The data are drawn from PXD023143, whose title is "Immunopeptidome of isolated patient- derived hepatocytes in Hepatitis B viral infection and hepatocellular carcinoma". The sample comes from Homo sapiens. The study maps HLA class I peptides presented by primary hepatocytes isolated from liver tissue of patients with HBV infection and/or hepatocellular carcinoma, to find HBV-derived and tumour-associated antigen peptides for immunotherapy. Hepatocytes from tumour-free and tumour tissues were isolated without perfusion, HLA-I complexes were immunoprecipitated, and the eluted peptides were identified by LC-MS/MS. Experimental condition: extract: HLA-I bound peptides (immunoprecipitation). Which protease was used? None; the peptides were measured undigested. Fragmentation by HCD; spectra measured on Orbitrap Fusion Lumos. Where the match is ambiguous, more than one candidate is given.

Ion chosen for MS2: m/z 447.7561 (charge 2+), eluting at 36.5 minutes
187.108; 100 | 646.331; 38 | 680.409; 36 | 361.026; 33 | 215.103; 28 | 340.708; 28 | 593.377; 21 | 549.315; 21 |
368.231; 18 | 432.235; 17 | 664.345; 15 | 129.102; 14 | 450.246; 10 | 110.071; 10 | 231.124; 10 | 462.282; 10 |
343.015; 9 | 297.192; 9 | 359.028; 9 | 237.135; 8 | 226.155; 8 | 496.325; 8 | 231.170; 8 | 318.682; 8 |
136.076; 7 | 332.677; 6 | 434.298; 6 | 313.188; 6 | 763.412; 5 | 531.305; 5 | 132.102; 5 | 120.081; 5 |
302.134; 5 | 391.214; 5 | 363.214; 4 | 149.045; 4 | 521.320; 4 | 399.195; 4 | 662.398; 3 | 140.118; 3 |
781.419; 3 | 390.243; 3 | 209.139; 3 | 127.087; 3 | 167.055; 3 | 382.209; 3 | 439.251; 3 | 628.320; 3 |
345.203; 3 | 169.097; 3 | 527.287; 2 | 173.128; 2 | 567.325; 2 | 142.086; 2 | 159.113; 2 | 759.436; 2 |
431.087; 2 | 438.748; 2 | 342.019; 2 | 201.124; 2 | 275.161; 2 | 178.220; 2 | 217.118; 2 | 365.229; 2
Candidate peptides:
1) DVSPKHVL, almost certain, 99%
PTMs: none
Elemental formula: C40H67N11O12
Monoisotopic mass: 893.4971 Da
Bond coverage: 7 of 7
Species: Homo sapiens
Measured neutral mass: 893.498 Da
Residues the ladder does not order: none
Identified fragments: Imm-H 110.071, y_1 132.102, a_2 187.108, int HV-CO 209.139, b_2 215.103, int PK 226.155, y_2 231.170, int HV 237.135, y_5²⁺ 297.192, b_3 302.134, int SPK 313.188, b_6²⁺ 332.677, y_6²⁺ 340.708, int PKH 363.214, int KHV 365.229, y_3 368.231, b_7²⁺ 382.209, y_7²⁺ 390.243, parent-H2O²⁺ 438.748, int SPKH 450.246, int PKHV 462.282, y_4 496.325, b_5 527.287, y_5 593.377, b_6-H2O 646.331, y_6-H2O 662.398, b_6 664.345, y_6 680.409, b_7 763.412